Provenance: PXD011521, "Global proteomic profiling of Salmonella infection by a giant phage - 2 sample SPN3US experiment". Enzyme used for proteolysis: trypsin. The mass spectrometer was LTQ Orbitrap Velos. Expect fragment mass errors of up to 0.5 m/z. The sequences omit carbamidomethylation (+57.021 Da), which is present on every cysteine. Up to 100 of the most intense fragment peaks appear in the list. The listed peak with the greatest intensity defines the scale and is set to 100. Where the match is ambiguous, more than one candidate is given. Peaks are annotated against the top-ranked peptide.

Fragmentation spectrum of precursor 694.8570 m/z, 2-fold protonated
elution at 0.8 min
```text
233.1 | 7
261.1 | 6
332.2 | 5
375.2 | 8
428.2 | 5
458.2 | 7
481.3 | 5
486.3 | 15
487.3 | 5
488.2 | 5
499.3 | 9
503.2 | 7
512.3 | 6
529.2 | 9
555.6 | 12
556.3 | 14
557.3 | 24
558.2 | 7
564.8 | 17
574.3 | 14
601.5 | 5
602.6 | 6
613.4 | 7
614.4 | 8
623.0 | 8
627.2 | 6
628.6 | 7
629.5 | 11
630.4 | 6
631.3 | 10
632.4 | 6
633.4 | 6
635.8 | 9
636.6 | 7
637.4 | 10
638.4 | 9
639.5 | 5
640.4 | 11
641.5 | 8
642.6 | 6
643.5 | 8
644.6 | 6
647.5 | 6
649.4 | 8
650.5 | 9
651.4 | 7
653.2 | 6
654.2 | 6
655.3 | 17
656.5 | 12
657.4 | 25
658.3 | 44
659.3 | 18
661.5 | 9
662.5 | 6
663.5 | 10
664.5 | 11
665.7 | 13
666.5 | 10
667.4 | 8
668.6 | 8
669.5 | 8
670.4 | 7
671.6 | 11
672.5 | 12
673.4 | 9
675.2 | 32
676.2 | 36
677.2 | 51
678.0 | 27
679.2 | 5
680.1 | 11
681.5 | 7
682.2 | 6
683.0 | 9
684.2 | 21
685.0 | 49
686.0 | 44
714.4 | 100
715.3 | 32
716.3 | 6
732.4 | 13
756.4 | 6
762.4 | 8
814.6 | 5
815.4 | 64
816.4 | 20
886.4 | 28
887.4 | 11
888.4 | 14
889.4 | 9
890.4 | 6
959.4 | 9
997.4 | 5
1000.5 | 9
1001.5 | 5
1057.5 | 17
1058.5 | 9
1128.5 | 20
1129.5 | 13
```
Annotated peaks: 233.1 a2, 261.1 b2, 332.2 b3, 375.2 y3, 486.3 b5-NH3, 487.3 b5-NH3 M+1, 488.2 y4, 503.2 b5, 529.2 y10++, 557.3 b6-NH3, 558.2 b6-NH3 M+1, 564.8 y11++, 574.3 b6, 675.2 b7, 714.4 y6, 715.3 y6 M+1, 815.4 y7, 816.4 y7 M+1, 886.4 y8, 887.4 y8 M+1, 997.4 b10-NH3, 1000.5 y9, 1001.5 y9 M+1, 1057.5 y10, 1058.5 y10 M+1, 1128.5 y11, 1129.5 y11 M+1
Likeliest peptide: LFAGNATPELAQ[Deamidated]R 0.95
Chemical formula: C61H97N17O20; Calculated mass: 1387.7096 Da; Precursor error: -7.3 ppm; Share of listed intensity explained: 37%; Cleavages seen: 8 of 12; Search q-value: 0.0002; Measured neutral mass: 1387.699 Da